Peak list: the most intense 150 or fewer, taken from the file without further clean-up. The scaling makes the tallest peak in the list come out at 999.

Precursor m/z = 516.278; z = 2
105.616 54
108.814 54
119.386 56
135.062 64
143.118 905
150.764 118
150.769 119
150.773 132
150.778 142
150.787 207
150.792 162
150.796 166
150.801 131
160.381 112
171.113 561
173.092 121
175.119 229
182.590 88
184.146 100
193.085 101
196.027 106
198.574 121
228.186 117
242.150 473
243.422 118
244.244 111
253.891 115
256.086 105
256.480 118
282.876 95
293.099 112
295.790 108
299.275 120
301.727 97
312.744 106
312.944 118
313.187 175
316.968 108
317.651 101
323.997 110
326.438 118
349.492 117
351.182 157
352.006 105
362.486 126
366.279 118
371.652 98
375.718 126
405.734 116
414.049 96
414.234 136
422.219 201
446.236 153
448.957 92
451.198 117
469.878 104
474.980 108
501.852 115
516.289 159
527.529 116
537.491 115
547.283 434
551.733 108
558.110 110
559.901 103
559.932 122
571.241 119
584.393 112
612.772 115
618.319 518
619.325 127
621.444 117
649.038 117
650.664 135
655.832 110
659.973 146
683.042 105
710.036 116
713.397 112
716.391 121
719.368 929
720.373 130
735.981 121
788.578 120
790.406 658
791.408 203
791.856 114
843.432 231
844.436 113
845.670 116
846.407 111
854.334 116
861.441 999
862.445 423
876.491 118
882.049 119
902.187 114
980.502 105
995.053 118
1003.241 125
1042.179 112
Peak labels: 175.119 y(1) | 446.236 y(4) | 547.283 y(5) | 618.319 y(6) | 719.368 y(7) | 790.406 y(8) | 861.441 y(9) | 171.113 b(2) | 242.150 b(3) | 313.187 b(4) | 414.234 b(5) | 351.182 y(7)-H2O++ | 843.432 y(9)-H2O | 422.219 y(9)-H2O++ | 143.118 a(2) | 173.092 internal AT | 619.325 y(6) M+1 | 720.373 y(7) M+1 | 791.408 y(8) M+1 | 844.436 y(9)-H2O M+1 | 862.445 y(9) M+1
Suggested sequence: AVAATATAAER
Confidence in the match: very high
Modifications: none | Molecular formula: C42H74N14O16 | From protein: Uncharacterized protein (CHLRE_13g579550v5, A8HTQ3) | Residues: 171-181 | Order taken from the database: A1-V2, A8-E10

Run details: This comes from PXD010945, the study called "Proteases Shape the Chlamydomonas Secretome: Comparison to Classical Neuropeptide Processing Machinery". The sample originates from Chlamydomonas reinhardtii. Recorded for this sample: material: soluble secretome of mating gametes; extract: SDS-PAGE gel slice, tryptic digest. Cleaved with trypsin. Instrument | Orbitrap Fusion.